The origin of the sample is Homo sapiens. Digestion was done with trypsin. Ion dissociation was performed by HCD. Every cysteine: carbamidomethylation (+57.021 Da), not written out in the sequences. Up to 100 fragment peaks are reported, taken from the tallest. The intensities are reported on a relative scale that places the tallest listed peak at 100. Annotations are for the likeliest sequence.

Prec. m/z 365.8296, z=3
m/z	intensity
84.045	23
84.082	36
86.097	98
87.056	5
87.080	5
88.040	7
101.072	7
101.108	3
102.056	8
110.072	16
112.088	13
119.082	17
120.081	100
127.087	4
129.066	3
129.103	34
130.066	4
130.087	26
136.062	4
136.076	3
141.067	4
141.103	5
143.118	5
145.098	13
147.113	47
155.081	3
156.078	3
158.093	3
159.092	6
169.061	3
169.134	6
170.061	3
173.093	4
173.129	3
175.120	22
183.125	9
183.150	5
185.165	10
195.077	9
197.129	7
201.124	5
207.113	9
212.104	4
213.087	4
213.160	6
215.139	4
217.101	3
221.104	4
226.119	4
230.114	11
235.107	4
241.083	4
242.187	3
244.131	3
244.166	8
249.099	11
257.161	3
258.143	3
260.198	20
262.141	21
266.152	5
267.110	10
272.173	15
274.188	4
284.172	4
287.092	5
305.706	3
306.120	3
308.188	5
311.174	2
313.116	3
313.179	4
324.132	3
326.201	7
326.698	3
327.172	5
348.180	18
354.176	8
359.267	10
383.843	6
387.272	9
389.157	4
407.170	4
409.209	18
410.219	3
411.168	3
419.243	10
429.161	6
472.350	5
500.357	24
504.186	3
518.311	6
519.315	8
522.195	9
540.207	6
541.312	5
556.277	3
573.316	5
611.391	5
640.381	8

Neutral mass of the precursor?
That works out to 1094.467 Da: (m/z − 1.00728) × 3.

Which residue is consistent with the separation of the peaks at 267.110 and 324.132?
Between the peaks lies a gap of 57.022, matching glycine (G), for which the residue mass is 57.021.

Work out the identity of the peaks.
147.113: y1 +K; 262.141: y2 +D; 409.209: y3 +F; 556.277: y4 +F; 267.110: b2 +EH; 324.132: b3 +G; 540.207: b5 +TD; 129.103: y1-18; 130.087: y1-17; 244.131: y2-18; 249.099: b2-18; 306.120: b3-18; 407.170: b4-18; 522.195: b5-18; 102.056: a1; 84.045: immonium E-18; 84.082: immonium K-17; 88.040: immonium D; 101.108: immonium K; 110.072: immonium H; 120.081: immonium F

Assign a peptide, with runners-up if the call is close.
EHGTDFFDK, 99%

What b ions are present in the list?
b2, b3 and b5.

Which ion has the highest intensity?
mz=120.081; ion=immonium F; description=the immonium ion of phenylalanine

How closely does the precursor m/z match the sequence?
m/z (calc) = 365.8296; error = +0.1 ppm.